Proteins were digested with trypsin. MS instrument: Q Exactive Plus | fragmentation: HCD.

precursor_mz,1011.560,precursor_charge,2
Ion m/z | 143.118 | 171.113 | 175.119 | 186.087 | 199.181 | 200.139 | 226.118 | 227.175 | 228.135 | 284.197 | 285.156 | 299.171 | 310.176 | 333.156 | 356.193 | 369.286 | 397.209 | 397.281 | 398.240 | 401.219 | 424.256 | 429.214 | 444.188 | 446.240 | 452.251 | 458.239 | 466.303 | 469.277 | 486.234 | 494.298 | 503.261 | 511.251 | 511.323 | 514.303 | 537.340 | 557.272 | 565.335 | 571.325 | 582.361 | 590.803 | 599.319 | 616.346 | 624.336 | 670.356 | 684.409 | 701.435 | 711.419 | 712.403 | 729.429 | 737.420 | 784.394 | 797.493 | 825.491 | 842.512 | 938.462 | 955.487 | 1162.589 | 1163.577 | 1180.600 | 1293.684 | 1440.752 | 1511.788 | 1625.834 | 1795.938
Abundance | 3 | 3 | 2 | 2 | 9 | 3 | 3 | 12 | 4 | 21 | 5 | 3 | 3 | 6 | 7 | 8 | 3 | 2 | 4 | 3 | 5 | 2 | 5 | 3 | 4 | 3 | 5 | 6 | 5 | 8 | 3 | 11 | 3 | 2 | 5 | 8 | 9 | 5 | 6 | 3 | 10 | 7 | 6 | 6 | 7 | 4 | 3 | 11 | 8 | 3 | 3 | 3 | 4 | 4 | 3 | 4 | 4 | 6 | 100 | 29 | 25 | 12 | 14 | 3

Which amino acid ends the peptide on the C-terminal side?
K, that is, lysine.

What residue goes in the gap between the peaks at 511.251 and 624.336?
Observed 113.085, residue mass 113.084, matched to leucine or isoleucine (L/I).

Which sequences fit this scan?
LLGLNAFLPQW(diox)LINSYK
Estimated probability: 0.90

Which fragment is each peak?
143.12 is internal-LG-CO | 171.11 is internal-LG | 186.09 is internal-NA | 199.18 is a2+ | 200.14 is internal-LN-CO | 226.12 is internal-PQ | 227.18 is b2+ | 228.14 is internal-LN | 284.20 is b3+ | 285.16 is internal-GLN | 299.17 is internal-LNA | 310.18 is y2+ | 333.16 is internal-NAF | 356.19 is internal-GLNA | 369.29 is a4+ | 397.21 is y3+ | 397.28 is b4+ | 398.24 is internal-LGLN | 444.19 is internal-PQW(diox) | 446.24 is internal-LNAF | 494.30 is b5-NH3+ | 511.25 is y4+ | 511.32 is b5+ | 557.27 is internal-LPQW(diox) | 565.34 is b6-NH3+ | 582.36 is b6+ | 590.80 is y9++ | 624.34 is y5+ | 670.36 is internal-PQW(diox)LI | 701.44 is a7+ | 711.42 is b7-H2O+ | 712.40 is b7-NH3+ | 729.43 is b7+ | 737.42 is y6+ | 784.39 is internal-PQW(diox)LIN | 825.49 is b8-NH3+ | 842.51 is b8+ | 938.46 is y7-NH3+ | 955.49 is y7+ | 1162.59 is y9-H2O+ | 1163.58 is y9-NH3+ | 1180.60 is y9+ | 1293.68 is y10+ | 1440.75 is y11+ | 1511.79 is y12+ | 1625.83 is y13+ | 1795.94 is y15+

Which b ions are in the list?
b2, b3, b4, b5, b6, b7 and b8.

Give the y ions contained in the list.
y2, y3, y4, y5, y6, y7, y9, y10, y11, y12, y13 and y15.

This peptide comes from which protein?
Nuclear pore complex protein Nup160 homolog (Nup160, Q9VKJ3), residues 1278 to 1294.